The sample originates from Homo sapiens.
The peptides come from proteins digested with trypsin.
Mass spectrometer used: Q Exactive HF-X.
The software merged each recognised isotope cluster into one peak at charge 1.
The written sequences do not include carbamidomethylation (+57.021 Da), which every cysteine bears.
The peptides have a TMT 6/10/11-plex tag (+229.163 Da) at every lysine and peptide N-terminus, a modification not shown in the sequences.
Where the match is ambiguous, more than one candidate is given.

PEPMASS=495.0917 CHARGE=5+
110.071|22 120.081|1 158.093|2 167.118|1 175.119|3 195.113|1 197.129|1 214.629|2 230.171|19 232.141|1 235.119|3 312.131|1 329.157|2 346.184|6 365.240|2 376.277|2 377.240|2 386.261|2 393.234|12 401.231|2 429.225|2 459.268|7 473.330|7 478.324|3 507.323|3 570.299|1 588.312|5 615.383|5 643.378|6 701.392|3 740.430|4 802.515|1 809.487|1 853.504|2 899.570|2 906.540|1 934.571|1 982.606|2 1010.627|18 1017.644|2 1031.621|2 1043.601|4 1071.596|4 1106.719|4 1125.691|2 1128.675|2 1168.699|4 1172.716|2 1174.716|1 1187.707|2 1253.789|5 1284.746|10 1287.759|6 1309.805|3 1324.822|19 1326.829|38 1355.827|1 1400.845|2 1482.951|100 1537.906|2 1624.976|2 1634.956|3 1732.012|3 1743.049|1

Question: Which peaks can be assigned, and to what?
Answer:
| m/z | ion |
|---|---|
| 110.07 | immonium H |
| 230.17 | cleaved tag |
| 393.23 | b1 |
| 459.27 | y4 |
| 643.38 | b3 |
| 1287.76 | y9 |
| 346.18 | y3 |
| 588.31 | y5 |
| 615.38 | a3 |
| 740.43 | b4 |
| 1071.60 | b7 |
| 1043.60 | a7 |
| 1634.96 | y12 |
| 175.12 | y1 |
| 1732.01 | y13 |
| 701.39 | y6 |
| 478.32 | a2 |
| 329.16 | y3-NH3 |
| 1400.85 | y10 |
| 1624.98 | b10-H2O |
| 365.24 | a1 |
| 899.57 | PPPHLK internal |
| 1537.91 | y11 |
| 158.09 | y1-NH3 |
| 429.23 | HPPP internal |
| 802.52 | PPHLK internal |
| 232.14 | y2 |
| 570.30 | y5-H2O |
| 934.57 | PHLKTQ internal |

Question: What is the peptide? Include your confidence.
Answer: YLHPPPHLKTQLEINGR, 0.99

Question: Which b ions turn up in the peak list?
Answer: b1, b3, b4 and b7.

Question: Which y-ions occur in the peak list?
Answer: y1, y2, y3, y4, y5, y6, y9, y10, y11, y12 and y13.

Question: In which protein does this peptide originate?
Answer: Muscleblind-like protein 1 (MBNL1, Q9NR56), residues 68 to 84 (other genes whose proteins hold it: 1).